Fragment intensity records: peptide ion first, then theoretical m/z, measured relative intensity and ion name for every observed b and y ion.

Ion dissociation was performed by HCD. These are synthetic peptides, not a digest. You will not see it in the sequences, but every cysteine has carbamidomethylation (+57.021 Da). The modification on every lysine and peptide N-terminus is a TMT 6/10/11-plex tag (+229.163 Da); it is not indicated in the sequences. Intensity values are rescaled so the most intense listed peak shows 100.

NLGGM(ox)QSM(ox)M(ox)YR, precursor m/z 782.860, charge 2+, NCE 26
175.119 47 y1
338.182 16 y2
344.213 97 b1
457.297 100 b2
514.319 33 b3
571.340 9 b4
718.376 41 b5
846.434 26 b6
933.466 13 b7
1051.401 10 y8
1080.502 11 b8
1108.422 42 y9
1221.506 25 y10
1390.600 15 b10

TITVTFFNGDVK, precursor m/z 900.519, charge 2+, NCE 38
331.218 77 b1
376.276 60 y1
444.302 49 b2
475.344 100 y2
545.350 71 b3
590.371 9 y3
644.418 35 b4
647.393 20 y4
745.466 32 b5
761.435 18 y5
892.534 15 b6
908.504 18 y6
1039.603 7 b7
1055.572 12 y7
1153.646 4 b8
1156.620 18 y8
1210.667 2 b9
1255.688 6 y9
1325.694 12 b10
1356.736 9 y10
1424.762 2 b11
1469.820 4 y11

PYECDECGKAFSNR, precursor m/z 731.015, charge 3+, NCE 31
175.119 23 y1
289.162 2 y2
376.194 4 y3
476.282 3 y6++
490.286 7 b2
504.793 6 y7++
523.262 5 y4
584.808 24 y8++
594.299 6 y5
619.329 13 b3
649.330 100 y9++
706.843 3 y10++
779.360 4 b4
786.858 17 y11++
799.373 16 b9++
834.892 15 b10++
851.380 10 y12++
894.386 55 b5
908.426 17 b11++
932.911 7 y13++
951.942 7 b12++
1008.963 36 b13++
1023.429 14 b6
1183.460 3 b7
1297.652 3 y9

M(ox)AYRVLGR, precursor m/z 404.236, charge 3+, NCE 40
173.116 1 y3++
175.119 67 y1
232.140 47 y2
300.701 9 y5++
345.224 83 y3
377.206 13 b1
382.232 16 y6++
417.751 79 y7++
444.293 100 y4
448.243 13 b2
490.283 2 b6++
611.306 2 b3
763.457 1 y6

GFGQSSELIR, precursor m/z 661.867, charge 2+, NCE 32
175.119 80 y1
401.287 40 y3
434.260 20 b2
889.474 20 y8
922.447 100 b7
1035.531 80 b8
1036.542 40 y9
1148.615 40 b9

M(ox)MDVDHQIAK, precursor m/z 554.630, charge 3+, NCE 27
344.731 2 y4++
376.276 20 y1
413.261 24 y5++
447.313 63 y2
470.774 2 y6++
487.717 27 b6++
551.747 100 b7++
560.397 68 y3
608.289 34 b8++
623.273 10 b3
643.807 7 b9++
688.456 22 y4
837.368 17 b5
974.427 7 b6